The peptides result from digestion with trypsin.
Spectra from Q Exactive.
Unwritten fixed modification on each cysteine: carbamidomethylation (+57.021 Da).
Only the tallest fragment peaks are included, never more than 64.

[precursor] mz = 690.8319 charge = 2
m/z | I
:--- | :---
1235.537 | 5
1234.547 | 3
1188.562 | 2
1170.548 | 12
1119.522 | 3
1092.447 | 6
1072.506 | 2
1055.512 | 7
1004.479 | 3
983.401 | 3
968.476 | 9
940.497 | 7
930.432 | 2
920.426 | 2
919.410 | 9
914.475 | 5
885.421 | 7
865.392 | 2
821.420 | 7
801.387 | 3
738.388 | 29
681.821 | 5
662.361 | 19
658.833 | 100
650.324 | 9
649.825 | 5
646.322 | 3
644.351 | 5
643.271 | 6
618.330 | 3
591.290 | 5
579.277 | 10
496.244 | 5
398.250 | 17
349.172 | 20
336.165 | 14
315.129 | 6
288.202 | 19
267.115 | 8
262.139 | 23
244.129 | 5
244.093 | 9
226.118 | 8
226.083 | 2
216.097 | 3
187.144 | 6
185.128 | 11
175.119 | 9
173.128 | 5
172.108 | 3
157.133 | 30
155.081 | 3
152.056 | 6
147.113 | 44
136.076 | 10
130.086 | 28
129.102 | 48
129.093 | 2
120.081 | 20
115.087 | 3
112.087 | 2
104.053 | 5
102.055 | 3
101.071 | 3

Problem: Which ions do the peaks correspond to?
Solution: 147.113: y1; 262.139: y2; 349.172: y3; 496.244: y4; 643.271: y5; 983.401: y8; 185.128: b2; 398.250: b4; 738.388: b7; 885.421: b8; 1119.522: b10; 1234.547: b11; 129.102: y1-H2O; 130.086: y1-NH3; 244.129: y2-H2O; 579.277: y5-CH4SO; 919.410: y8-CH4SO; 821.420: b8-CH4SO; 1170.548: b11-CH4SO; 157.133: a2; 658.833: p-CH4SO(2+); 681.821: p-H2O(2+); 101.071: immonium Q; 104.053: immonium M; 112.087: immonium R-NH3; 120.081: immonium F

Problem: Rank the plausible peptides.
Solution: ALGRPQDM(ox)FSDK (almost certain, 99%)

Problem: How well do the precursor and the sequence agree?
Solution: The m/z should be 690.8325 in theory, so the error is -0.8 ppm.